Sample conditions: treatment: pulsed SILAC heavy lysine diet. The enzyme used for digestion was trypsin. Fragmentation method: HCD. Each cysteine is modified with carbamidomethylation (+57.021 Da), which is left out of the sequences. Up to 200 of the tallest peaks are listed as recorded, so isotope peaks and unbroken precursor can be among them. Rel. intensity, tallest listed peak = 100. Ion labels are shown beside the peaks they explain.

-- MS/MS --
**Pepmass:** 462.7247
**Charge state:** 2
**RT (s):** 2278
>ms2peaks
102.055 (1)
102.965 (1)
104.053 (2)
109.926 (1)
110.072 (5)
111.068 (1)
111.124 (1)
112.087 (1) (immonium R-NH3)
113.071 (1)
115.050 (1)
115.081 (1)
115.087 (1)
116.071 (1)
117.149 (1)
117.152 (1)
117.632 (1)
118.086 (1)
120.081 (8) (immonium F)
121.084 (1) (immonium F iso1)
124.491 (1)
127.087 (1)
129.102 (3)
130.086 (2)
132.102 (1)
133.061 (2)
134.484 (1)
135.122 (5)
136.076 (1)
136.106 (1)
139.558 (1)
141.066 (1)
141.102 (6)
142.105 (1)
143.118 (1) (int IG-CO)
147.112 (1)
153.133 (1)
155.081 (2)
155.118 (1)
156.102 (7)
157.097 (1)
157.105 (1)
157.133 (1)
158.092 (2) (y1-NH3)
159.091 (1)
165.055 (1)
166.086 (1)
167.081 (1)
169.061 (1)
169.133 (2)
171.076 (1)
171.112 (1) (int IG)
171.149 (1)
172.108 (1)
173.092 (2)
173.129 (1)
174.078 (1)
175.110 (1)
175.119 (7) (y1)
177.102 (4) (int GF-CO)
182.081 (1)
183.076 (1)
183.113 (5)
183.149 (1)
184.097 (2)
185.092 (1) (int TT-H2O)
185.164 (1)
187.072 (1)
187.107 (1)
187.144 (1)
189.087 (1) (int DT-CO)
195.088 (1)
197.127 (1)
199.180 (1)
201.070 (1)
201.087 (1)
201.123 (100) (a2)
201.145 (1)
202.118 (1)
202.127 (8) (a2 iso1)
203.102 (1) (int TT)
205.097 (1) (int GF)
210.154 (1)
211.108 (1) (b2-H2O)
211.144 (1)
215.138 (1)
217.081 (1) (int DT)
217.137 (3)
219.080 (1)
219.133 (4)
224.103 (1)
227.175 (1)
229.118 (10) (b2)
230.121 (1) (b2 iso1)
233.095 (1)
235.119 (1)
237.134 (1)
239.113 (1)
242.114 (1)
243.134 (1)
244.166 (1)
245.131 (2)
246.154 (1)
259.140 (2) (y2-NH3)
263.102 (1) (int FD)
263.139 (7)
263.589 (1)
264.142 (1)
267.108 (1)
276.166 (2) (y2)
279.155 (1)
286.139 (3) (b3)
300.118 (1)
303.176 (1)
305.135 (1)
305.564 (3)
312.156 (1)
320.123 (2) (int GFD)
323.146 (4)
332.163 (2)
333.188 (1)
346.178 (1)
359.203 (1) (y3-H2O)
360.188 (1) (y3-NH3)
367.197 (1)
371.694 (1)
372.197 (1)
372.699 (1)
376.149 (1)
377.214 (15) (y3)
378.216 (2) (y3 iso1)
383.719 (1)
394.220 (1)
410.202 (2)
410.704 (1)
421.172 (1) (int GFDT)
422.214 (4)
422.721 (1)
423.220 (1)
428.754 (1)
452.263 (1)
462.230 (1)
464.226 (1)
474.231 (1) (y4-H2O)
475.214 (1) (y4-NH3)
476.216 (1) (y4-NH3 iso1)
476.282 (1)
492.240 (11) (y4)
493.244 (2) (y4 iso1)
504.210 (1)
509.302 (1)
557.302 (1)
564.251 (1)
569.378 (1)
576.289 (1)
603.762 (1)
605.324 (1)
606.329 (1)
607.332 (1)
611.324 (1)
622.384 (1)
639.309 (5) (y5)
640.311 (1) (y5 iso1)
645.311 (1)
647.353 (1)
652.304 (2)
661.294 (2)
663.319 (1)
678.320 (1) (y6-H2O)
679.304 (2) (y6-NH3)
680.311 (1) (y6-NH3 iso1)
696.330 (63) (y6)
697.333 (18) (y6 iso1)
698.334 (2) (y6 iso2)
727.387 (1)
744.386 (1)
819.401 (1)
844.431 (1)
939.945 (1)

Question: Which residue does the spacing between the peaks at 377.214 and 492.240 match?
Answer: Observed 115.026, residue mass 115.027, matched to aspartate (D).

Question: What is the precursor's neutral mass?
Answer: Multiplying (m/z − 1.00728) by 2 gives a neutral mass of 923.435 Da.

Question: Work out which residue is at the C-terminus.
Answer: R (arginine).

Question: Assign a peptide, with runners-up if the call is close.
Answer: DIGFDTTR (confidence 0.99)